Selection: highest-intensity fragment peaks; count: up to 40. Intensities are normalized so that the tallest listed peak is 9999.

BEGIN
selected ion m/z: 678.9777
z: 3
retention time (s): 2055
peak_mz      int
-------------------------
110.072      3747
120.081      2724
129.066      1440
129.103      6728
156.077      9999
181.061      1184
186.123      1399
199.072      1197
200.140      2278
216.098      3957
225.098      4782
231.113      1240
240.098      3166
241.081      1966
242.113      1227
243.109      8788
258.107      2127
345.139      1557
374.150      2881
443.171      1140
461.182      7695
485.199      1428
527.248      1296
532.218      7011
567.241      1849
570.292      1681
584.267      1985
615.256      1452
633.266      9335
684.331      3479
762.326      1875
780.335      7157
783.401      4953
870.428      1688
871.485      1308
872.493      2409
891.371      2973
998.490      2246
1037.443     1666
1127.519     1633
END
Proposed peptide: AKGPSENVSQEQFTASMSH
Reliability: 0.99
Explained intensity: 81% | Stretches of unproven order: A1-K2, G3-E6, E11-Q12
Peak assignments: 156.077 = y1, 243.109 = y2, 374.150 = y3, 461.182 = y4, 532.218 = y5, 633.266 = y6, 780.335 = y7, 1037.443 = y9, 200.140 = b2, 570.292 = b6, 684.331 = b7, 783.401 = b8, 870.428 = b9, 998.490 = b10, 225.098 = y2-H2O, 443.171 = y4-H2O, 615.256 = y6-H2O, 762.326 = y7-H2O, 891.371 = y8-NH3, 120.081 = b3-H2O^2, 186.123 = internal-KG, 216.098 = internal-SQ, 240.098 = internal-QE-H2O, 242.113 = internal-GPS, 258.107 = internal-QE, 345.139 = internal-SQE, 527.248 = internal-PSENV, 110.072 = H immonium

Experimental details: This sample is of Homo sapiens origin. The experiment used HCD for fragmentation.